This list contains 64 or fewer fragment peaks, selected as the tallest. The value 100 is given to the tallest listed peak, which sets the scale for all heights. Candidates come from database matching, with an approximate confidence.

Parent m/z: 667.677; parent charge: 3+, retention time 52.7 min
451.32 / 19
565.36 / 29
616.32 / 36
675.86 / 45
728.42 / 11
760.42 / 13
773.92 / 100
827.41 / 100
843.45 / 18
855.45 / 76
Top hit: (ac)-AQRAFPNPYADYNK(tmtpro)
Chance of being right: 90%
Chemical formula: C85[13C]7H134N22[15N]2O26
Explained intensity: 48%
Cleavages seen: 6 of 13
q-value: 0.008
Source protein: Glutathione S-transferase LANCL1 (LANCL1, O43813)
Protein's organism: Homo sapiens
Stretches of unproven order: A1-F5, P6-N7, P8-A10
Marked peaks:
  451.32 y1
  565.36 y2
  616.32 b5
  728.42 y3
  827.41 b7
  843.45 y4

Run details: Source species: Homo sapiens. Recorded for this sample: run type: fraction series; extract: whole proteome (no phospho-enrichment); tmt channels: vehicle (DMSO) or ALK inhibitor (AL1), monoculture or coculture with fibroblasts, 4 replicates each; fraction: 12. The digestion used trypsin. The instrument was Q Exactive.